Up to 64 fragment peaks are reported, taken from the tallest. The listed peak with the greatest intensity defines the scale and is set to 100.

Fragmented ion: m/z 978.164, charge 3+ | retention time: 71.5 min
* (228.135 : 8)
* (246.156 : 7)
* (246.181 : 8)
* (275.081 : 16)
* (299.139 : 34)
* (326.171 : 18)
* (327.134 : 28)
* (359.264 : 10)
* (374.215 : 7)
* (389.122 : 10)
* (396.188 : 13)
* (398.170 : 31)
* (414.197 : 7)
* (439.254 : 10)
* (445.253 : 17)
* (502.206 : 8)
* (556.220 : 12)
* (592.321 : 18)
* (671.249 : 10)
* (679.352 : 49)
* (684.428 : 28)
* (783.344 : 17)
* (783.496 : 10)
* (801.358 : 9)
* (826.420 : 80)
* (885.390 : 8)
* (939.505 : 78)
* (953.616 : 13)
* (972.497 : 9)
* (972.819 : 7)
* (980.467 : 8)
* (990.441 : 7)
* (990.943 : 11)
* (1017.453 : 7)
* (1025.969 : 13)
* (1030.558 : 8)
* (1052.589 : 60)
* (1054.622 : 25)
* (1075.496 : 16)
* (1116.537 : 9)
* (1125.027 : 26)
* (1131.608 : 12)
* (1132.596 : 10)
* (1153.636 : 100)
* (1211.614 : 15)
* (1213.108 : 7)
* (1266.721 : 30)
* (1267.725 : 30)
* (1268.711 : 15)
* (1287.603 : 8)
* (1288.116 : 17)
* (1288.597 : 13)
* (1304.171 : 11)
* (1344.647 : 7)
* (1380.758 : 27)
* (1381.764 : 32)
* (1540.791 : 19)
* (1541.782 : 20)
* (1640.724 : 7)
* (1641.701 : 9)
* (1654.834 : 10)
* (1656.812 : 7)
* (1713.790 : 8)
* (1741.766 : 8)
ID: none found

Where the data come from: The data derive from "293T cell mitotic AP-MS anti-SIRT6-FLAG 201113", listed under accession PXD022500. Species: Homo sapiens. The study asks how SIRT6 and the anaphase-promoting complex (APC/C) regulate each other during mitosis. HEK293T cells stably expressing FLAG-tagged SIRT6 or an empty vector were arrested in mitosis with paclitaxel, and anti-FLAG immunoprecipitates were analysed by affinity purification mass spectrometry to find SIRT6 interaction partners. Experimental condition: strain: HEK293T; material: cells; treatment: paclitaxel (mitotic arrest); time: mitosis; medium: DMEM with 10% fetal bovine serum; extract: anti-FLAG immunoprecipitation, in-gel digest. Enzyme: trypsin. The instrument in this experiment was Q Exactive HF; ions were fragmented by HCD.